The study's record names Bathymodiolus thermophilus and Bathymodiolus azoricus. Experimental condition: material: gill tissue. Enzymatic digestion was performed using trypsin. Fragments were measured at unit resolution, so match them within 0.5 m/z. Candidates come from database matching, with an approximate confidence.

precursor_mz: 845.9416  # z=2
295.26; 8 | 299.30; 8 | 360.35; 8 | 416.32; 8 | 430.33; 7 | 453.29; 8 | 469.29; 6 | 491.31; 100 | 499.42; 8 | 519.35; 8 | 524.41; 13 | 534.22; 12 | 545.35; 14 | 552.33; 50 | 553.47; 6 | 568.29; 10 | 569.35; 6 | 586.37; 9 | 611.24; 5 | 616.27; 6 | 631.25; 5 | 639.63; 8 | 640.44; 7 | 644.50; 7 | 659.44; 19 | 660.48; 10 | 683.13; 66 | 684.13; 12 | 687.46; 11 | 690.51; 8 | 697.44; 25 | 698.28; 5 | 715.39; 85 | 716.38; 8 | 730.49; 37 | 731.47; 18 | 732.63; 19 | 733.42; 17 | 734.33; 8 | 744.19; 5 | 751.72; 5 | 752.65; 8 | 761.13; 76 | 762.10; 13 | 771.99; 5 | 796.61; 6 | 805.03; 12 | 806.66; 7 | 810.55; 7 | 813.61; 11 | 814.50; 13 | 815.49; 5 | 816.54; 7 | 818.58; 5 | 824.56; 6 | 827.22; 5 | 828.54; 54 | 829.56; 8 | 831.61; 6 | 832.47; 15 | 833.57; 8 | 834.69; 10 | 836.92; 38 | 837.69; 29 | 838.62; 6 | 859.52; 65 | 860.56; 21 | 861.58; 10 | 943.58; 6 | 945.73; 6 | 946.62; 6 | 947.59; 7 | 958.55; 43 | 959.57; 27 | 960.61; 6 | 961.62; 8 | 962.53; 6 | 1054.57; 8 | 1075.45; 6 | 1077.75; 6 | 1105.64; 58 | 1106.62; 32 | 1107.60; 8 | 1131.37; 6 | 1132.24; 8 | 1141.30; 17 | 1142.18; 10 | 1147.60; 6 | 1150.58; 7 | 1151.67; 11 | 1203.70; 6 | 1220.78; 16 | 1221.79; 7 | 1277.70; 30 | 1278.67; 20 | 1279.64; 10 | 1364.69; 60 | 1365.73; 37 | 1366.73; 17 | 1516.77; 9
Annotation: 416.32 [y3 +LKR] | 545.35 [y4 +E] | 659.44 [y5 +N] | 730.49 [y6 +A] | 859.52 [y7 +E] | 958.55 [y8 +V] | 1105.64 [y9 +F] | 1220.78 [y10 +D] | 1277.70 [y11 +G] | 639.63 [y11^2] | 1364.69 [y12 +S] | 683.13 [y12^2] | 732.63 [y13^2 +V] | 761.13 [y14^2 +G] | 586.37 [b7] | 733.42 [b8 +F] | 832.47 [b9 +V] | 961.62 [b10 +E] | 1516.77 [b15] | 1203.70 [y10-NH3] | 453.29 [b6-H2O] | 568.29 [b7-H2O] | 715.39 [b8-H2O] | 814.50 [b9-H2O] | 943.58 [b10-H2O] | 299.30 [a4] | 836.92 [prec-H2O^2] | 660.48 [y5+i] | 716.38 [b8-H2O+i] | 731.47 [y6+i] | 734.33 [b8+i] | 833.57 [b9+i] | 860.56 [y7+i] | 959.57 [y8+i] | 962.53 [b10+i] | 1106.62 [y9+i] | 1221.79 [y10+i] | 1278.67 [y11+i] | 1365.73 [y12+i]
Leading candidate: GLGVSGDFVEANELKR
Match probability: 0.99
PTMs: none; Molecular formula: C73H119N21O25; Theoretical neutral mass: 1689.8686 Da; Precursor mass error: +0.0 ppm; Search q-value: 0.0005; Stretches of unproven order: G1-L2, L14-K15